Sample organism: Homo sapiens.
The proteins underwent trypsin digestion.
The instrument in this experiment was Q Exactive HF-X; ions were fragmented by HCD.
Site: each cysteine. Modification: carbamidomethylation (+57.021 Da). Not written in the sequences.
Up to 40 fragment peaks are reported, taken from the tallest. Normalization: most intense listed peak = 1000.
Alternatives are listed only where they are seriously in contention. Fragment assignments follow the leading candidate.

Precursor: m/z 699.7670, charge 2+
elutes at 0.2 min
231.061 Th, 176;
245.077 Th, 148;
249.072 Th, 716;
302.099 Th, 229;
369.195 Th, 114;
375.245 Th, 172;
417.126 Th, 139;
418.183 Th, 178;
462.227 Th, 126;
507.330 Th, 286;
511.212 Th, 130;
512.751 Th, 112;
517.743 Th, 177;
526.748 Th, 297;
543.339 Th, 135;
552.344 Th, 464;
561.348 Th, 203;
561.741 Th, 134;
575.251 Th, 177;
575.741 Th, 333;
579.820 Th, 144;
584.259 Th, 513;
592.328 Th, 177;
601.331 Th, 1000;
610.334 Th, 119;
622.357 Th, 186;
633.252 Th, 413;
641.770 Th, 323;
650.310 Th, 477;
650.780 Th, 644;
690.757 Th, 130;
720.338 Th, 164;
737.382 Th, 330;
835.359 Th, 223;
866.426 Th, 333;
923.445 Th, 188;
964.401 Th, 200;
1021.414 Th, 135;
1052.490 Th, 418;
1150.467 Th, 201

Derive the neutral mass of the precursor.
That works out to 1397.519 Da: (m/z − 1.00728) × 2.

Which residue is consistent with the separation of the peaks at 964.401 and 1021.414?
Observed 57.013, residue mass 57.021, matched to glycine (G).

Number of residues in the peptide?
Length: 11 residues.

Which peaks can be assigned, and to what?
[(231.061, "y2-H2O"), (245.077, "internal DE"), (249.072, "y2"), (302.099, "internal DEG"), (369.195, "b6-H3PO4++"), (417.126, "y4-H2O"), (418.183, "b6++"), (462.227, "b8-H3PO4++"), (507.330, "b4-H3PO4"), (511.212, "b8++"), (526.748, "b9-H3PO4++"), (575.741, "b9++"), (584.259, "b10-H3PO4++"), (622.357, "b5-H3PO4"), (633.252, "b10++"), (650.780, "precursor-H3PO4++"), (690.757, "precursor-H2O++"), (720.338, "b5"), (737.382, "b6-H3PO4"), (835.359, "b6"), (866.426, "b7-H3PO4"), (923.445, "b8-H3PO4"), (964.401, "b7"), (1021.414, "b8"), (1052.490, "b9-H3PO4"), (1150.467, "b9")]

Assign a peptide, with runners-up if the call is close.
K[Label:2H(4)]R[Label:13C(6)]ET[Phospho]DDEGEDD [firm, 99%]